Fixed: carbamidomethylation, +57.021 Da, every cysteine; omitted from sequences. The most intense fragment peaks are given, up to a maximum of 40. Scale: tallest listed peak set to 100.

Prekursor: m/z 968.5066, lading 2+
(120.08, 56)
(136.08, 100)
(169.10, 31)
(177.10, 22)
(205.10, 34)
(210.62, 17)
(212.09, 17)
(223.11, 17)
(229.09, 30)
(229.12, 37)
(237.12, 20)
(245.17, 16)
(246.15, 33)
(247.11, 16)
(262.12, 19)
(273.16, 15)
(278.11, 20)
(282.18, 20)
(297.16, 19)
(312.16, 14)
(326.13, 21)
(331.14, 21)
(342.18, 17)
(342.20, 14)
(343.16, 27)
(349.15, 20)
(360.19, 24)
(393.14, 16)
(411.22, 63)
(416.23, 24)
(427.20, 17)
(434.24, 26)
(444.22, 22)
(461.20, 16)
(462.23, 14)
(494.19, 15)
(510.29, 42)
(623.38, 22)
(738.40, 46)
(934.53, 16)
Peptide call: GFGSLPALEVLDLTYNNL
Reliability: 90%
Modifications: none; Explained intensity: 67%; Bonds covered: 6 of 17; Source protein: Ras suppressor protein 1 (RSU1, Q15404); Location: 104-121; Protein's organism: Homo sapiens; Termini: one end was not made by the enzyme; Order taken from the database: G1-F2, P6-Y15, N17-L18
Peaks accounted for:
Imm-F: 120.08
Imm-Y: 136.08
internal-PA: 169.10
a2: 177.10
b2: 205.10
internal-NN: 229.09
y2-NH3: 229.12
y2: 246.15
b3: 262.12
internal-YN: 278.11
internal-LPA: 282.18
b4-H2O: 331.14
internal-LEV: 342.20
y3-NH3: 343.16
b4: 349.15
y3: 360.19
internal-PALE: 411.22
a5: 434.24
b5-H2O: 444.22
b5: 462.23
internal-PALEV: 510.29
internal-PALEVL: 623.38

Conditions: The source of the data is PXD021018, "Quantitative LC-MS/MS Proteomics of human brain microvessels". The biological source of the sample is Homo sapiens. Recorded for this sample: material: brain microvessels; extract: tryptic peptides (FASP). Proteins were subjected to digestion with trypsin. The fragmentation method was HCD, and the measurements were made on Q Exactive HF.